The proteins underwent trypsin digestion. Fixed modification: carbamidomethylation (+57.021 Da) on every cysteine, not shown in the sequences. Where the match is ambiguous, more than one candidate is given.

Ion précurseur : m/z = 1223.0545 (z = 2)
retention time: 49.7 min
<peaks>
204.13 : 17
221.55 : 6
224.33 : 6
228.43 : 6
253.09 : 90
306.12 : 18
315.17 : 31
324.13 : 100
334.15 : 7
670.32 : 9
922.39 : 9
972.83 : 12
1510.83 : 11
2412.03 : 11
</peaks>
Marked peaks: b3 324.13 | b2 253.09 | y3-H2O 315.17 | b3-H2O 306.12 | y2 204.13 | b8 922.39
Candidate sequences: {"DHAPLMQEINQSGGYNDEIEGK": "weak"}